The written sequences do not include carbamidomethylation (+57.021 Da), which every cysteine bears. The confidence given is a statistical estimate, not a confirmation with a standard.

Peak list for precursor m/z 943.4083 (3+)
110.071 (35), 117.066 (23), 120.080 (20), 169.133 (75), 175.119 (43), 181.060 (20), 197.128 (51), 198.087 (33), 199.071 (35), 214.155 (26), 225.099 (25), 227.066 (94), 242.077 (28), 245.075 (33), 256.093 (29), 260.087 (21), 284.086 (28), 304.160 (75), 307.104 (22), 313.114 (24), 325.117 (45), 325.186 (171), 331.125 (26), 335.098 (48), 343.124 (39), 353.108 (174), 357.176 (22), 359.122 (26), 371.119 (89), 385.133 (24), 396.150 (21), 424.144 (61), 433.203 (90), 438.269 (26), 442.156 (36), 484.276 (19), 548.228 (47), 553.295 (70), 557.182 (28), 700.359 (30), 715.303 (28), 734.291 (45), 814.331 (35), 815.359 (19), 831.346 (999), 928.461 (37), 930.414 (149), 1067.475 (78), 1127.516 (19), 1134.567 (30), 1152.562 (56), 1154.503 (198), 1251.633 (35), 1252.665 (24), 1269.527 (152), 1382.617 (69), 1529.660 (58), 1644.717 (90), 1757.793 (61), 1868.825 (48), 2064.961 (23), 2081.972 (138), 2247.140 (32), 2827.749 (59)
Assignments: 110.071 immonium H; 120.080 immonium F; 169.133 internal PV-CO; 175.119 y1+; 197.128 internal PV; 225.099 internal SH; 227.066 b2-H2O+; 242.077 internal DGS-H2O; 245.075 b2+; 260.087 internal DGS; 284.086 b3-H2O+; 304.160 y2+; 325.186 internal PVQ; 331.125 internal DGSA; 357.176 internal QID; 359.122 internal ADGD; 371.119 b4-H2O+; 385.133 internal DGDP; 433.203 y3+; 438.269 internal PVQI; 442.156 b5-H2O+; 548.228 y4+; 553.295 internal PVQID; 557.182 b6-H2O+; 734.291 y6+; 814.331 y7-NH3+; 831.346 y7+; 930.414 y8+; 1067.475 y9+; 1127.516 y20++; 1154.503 y10+; 1269.527 y11+; 1382.617 y12+; 1529.660 y13+; 1644.717 y14+; 1757.793 y15+; 1868.825 y16-NH3+; 2064.961 y18-NH3+; 2081.972 y18+
Top candidate: EDGSADGDPVQIDFIDSHVPGEDEER - secure, 99%
Elemental formula: C117H174N32O50; Mass error: -0.9 ppm; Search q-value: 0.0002; Neutral mass: 2827.203 Da; Residues whose order the peaks leave open: E1-D2, G3-D6, G7-D8, P9-Q11, G21-E22

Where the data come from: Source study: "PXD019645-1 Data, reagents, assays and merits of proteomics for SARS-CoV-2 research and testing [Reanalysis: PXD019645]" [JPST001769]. enzyme=trypsin. MS instrument: Orbitrap Fusion Lumos.